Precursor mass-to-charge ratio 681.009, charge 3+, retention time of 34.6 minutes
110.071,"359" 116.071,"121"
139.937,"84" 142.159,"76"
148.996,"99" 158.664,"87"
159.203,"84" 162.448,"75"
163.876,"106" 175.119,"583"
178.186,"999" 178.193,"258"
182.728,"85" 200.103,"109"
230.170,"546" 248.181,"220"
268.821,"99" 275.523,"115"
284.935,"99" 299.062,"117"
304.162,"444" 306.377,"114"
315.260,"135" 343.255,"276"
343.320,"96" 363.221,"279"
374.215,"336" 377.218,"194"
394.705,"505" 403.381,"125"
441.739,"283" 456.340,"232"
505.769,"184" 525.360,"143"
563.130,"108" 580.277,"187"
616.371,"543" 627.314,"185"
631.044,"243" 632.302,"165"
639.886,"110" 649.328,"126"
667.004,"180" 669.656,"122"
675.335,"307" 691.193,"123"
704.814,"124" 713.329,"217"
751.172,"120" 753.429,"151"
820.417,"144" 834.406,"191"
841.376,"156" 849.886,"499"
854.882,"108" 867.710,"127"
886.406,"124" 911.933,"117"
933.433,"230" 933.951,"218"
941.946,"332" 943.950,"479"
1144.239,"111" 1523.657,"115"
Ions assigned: 175.119 [y1], 374.215 [y3], 632.302 [y5], 394.705 [y6^2], 580.277 [y9^2], 713.329 [y11^2], 849.886 [y13^2], 343.255 [b1], 456.340 [b2], 616.371 [b3], 753.429 [b4], 377.218 [b4^2], 441.739 [b5^2], 505.769 [b6^2], 627.314 [b8^2], 834.406 [b11^2], 933.951 [b13^2], 886.406 [y7-NH3], 704.814 [y11-NH3^2], 841.376 [y13-NH3^2], 315.260 [a1], 675.335 [precursor-NH3^3], 200.103 [int. AQ], 110.071 [H immonium], 230.170 [whole tag]
Peptide: [TMT6plex]-ILC[Carbamidomethyl]HEQQDREEAQR, near certain, 99%
Chemical formula: C80[13C]4H138N27[15N]O29S | Theoretical neutral mass: 2040.0010 Da | From protein: Serine/threonine-protein kinase 16 (STK16, O75716) | Species: Homo sapiens

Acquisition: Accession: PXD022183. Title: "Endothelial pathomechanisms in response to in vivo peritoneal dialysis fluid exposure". Taxon: Homo sapiens. The proteins had been digested by trypsin. The mass spectrometer used was Q Exactive, with HCD as the fragmentation method.